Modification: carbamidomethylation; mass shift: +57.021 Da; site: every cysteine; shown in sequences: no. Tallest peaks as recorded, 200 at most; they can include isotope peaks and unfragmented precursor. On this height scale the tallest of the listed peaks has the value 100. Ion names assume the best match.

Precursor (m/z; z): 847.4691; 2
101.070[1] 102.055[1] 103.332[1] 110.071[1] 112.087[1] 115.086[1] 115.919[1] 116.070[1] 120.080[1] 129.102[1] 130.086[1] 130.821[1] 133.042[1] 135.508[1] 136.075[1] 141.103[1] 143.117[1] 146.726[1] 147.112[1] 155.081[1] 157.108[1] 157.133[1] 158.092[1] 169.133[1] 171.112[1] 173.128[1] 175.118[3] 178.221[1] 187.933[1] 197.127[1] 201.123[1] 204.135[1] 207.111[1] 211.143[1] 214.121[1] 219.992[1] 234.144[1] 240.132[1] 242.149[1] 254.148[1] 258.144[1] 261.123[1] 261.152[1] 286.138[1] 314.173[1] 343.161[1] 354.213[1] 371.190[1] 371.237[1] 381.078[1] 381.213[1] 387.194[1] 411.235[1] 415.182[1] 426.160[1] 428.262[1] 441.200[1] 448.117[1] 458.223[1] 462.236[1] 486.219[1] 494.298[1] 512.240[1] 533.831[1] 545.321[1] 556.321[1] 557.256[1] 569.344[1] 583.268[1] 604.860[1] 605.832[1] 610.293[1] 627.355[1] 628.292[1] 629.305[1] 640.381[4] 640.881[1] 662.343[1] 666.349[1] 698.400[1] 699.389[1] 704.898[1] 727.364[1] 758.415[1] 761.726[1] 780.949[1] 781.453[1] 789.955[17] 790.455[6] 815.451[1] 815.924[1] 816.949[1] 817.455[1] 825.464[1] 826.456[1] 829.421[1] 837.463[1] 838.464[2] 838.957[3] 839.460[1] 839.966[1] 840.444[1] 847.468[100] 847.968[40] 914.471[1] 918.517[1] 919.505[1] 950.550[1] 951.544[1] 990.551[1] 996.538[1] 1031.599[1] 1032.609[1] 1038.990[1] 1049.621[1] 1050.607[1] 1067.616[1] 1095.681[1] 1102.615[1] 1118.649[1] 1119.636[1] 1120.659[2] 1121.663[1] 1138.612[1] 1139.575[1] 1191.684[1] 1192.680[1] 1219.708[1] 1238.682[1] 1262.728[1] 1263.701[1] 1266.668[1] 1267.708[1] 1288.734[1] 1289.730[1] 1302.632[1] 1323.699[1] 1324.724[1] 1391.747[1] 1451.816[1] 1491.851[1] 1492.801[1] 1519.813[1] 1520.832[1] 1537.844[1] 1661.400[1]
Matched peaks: 175.12 -> y1 | 371.24 -> y3 | 428.26 -> y4 | 556.32 -> y6 | 627.36 -> y7 | 698.40 -> y8 | 533.83 -> y11^2+ | 569.34 -> y12^2+ | 604.86 -> y13^2+ | 640.38 -> y14^2+ | 704.90 -> y15^2+ | 789.96 -> y17^2+ | 286.14 -> b3 | 415.18 -> b4 | 486.22 -> b5 | 557.26 -> b6 | 628.29 -> b7 | 727.36 -> b8 | 840.44 -> b9 | 996.54 -> b10 | 1138.61 -> b12 | 1266.67 -> b14 | 1323.70 -> b15 | 662.34 -> b15^2+ | 1519.81 -> b17 | 157.11 -> y1-18 | 158.09 -> y1-17 | 354.21 -> y3-17 | 411.24 -> y4-17 | 837.46 -> y9-17 | 950.55 -> y10-17 | 1049.62 -> y11-17 | 1120.66 -> y12-17 | 1191.68 -> y13-17 | 1262.73 -> y14-17 | 1391.75 -> y15-17 | 780.95 -> y17-18^2+ | 610.29 -> b7-18 | 258.14 -> a3 | 458.22 -> a5 | 1238.68 -> a14 | 838.46 -> p-18^2+ | 838.96 -> p-17^2+ | 847.47 -> p^2+ | 143.12 -> internal GL-28 | 155.08 -> internal GP | 169.13 -> internal PV-28 | 171.11 -> internal GL | 197.13 -> internal PV | 242.15 -> internal AAV | 254.15 -> internal GPV | 343.16 -> internal EAAA | 371.19 -> internal GLEA | 102.06 -> imm E | 112.09 -> imm R-17 | 640.88 -> y14^2+ M+1 | 781.45 -> y17-18^2+ M+1 | 790.46 -> y17^2+ M+1 | 839.46 -> p-17^2+ M+1 | 839.97 -> p-17^2+ M+2 | 847.97 -> p^2+ M+1 | 1121.66 -> y12-17 M+1 | 1192.68 -> y13-17 M+1
Putative peptide: DGLEAAAVLRAAGAGPVR
Probability: 0.99
Close rivals: none close
PTMs: none; Theoretical neutral mass: 1692.9271 Da; Error: -2.0 ppm; Intensity explained: 90%; Backbone bonds with an ion: 14 of 17; Order not fixed by the main ion series: G2-L3, G13-A14, P16-V17

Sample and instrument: Sample conditions: run type: standard. MS2 fragmentation method: HCD. Sample: chemically synthesised peptides.